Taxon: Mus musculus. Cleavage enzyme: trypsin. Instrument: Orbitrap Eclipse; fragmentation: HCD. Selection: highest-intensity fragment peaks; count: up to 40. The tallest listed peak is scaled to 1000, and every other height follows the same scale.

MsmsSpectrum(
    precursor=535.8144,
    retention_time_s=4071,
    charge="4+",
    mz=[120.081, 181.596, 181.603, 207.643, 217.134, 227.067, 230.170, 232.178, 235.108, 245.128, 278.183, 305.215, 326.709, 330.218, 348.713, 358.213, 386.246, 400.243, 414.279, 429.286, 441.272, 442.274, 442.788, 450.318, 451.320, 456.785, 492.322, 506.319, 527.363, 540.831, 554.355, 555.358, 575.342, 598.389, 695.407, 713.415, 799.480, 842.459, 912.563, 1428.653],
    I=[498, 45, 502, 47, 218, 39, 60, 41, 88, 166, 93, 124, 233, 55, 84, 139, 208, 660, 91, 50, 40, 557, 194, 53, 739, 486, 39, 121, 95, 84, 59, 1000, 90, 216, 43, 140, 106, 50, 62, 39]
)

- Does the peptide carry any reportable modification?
  Yes, the following: a TMTpro tag on the N-terminus and a TMTpro tag on K13.

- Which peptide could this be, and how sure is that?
  [TMTpro]-HIPFLVSSIEDFK[TMTpro]
P(correct): 99%

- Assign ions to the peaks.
  120.081 is imm F; 217.134 is int(PF-CO); 245.128 is int(PF); 278.183 is b2^2+; 305.215 is whole tag; 326.709 is b3^2+; 358.213 is int(IPF); 400.243 is b4^2+; 414.279 is a1; 442.274 is b1; 451.320 is y1; 456.785 is b5^2+; 506.319 is b6^2+; 527.363 is a2; 540.831 is b7-H2O^2+; 555.358 is b2; 598.389 is y2; 695.407 is y3-H2O; 713.415 is y3; 799.480 is b4; 842.459 is y4; 912.563 is b5